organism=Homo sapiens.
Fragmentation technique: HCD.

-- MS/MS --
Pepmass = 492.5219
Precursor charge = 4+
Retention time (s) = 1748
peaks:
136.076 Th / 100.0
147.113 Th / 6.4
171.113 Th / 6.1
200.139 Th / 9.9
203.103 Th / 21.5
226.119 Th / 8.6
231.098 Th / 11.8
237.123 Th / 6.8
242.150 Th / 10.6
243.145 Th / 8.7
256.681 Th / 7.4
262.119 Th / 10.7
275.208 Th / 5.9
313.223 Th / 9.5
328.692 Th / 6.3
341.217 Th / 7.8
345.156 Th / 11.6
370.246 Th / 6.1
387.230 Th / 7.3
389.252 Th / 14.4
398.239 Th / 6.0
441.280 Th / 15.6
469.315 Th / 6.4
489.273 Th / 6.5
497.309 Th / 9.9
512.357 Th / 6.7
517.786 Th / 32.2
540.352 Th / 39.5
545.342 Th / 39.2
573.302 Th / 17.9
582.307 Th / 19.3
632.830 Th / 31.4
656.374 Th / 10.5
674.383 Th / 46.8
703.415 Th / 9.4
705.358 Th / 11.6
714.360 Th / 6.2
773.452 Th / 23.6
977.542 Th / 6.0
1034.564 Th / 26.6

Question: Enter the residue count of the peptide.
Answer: Length: 19 residues.

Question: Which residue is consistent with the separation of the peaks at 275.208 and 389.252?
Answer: The separation is 114.044, consistent with asparagine (N) at residue mass 114.043.

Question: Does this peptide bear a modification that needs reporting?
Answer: No modifications to list.

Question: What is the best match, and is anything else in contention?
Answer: AKLGAVYTEGGFVEGVNKK
Reliability: high, 99%

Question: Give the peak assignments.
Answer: y1 +K 147.113 | y2 +K 275.208 | y3 +N 389.252 | y5 +GV 545.342 | y6 +E 674.383 | y7 +V 773.452 | y7^2 387.230 | y9 +GF 977.542 | y9^2 489.273 | y10 +G 1034.564 | y10^2 517.786 | y11^2 +E 582.307 | y12^2 +T 632.830 | y13^2 +Y 714.360 | b2 +AK 200.139 | b3 +L 313.223 | b4 +G 370.246 | b5 +A 441.280 | b6 +V 540.352 | b7 +Y 703.415 | y6-18 656.374 | y6-18^2 328.692 | y11-18^2 573.302 | y13-18^2 705.358 | a6 512.357 | internal-LG 171.113 | internal-TE-28 203.103 | internal-TE 231.098 | internal-LGA 242.150 | internal-NK 243.145 | internal-GGF 262.119 | internal-LGAV 341.217 | Y immonium 136.076

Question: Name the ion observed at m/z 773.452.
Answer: m/z 773.452 is labelled y7, which refers to the last 7 residues (VEGVNKK), charge 1+.